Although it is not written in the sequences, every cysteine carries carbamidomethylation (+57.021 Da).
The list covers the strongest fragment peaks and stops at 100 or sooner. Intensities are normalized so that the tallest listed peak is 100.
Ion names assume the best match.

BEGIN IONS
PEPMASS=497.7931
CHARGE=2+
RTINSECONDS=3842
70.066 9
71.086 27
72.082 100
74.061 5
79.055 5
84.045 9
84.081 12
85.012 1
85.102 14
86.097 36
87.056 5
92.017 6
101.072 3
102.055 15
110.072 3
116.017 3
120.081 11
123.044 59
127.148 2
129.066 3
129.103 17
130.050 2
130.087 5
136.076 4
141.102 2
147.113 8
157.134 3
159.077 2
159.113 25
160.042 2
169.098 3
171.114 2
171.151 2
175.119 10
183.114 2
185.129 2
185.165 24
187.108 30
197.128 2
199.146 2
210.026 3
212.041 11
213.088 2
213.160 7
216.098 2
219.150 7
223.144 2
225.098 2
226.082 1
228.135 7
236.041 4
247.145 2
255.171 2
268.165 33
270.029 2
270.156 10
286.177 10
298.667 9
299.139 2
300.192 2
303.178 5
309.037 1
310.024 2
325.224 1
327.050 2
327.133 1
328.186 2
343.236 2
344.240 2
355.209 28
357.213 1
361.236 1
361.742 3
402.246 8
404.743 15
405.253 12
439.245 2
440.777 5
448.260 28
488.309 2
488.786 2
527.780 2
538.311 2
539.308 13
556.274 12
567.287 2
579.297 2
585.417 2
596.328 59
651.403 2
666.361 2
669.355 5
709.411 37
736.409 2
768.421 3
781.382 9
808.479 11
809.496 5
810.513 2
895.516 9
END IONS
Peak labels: 72.08 imm V; 84.05 imm Q-NH3; 86.10 imm L/I; 101.07 imm Q; 110.07 imm H; 159.11 a2; 169.10 b2-H2O; 171.11 internal LG; 175.12 y1; 185.17 internal VL-CO; 187.11 b2; 213.16 internal VL; 228.14 internal VQ; 268.17 b3-H2O; 270.16 y4^2; 286.18 b3; 298.67 y5^2; 300.19 internal SVL; 303.18 y2; 355.21 y6^2; 357.21 internal SVLG; 402.25 y3; 404.74 y7^2; 448.26 y8^2; 488.79 precursor-H2O^2; 539.31 y4; 579.30 y5-NH3; 596.33 y5; 709.41 y6; 808.48 y7; 895.52 y8
Ranking:
#1 VSVLGHVQR, probability 0.99
Modified residues: none
Calculated mass: 993.5720 Da
Share of listed intensity explained: 60%
Bond coverage: 8 of 8
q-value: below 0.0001
Protein's organism: Staphylococcus aureus

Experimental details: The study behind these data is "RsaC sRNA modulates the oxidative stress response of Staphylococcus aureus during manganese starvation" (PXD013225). Organism(s): Staphylococcus aureus. Recorded for this sample: material: cytoplasmic proteins; method: label-free nanoLC-MS/MS. Proteolytic enzyme: trypsin.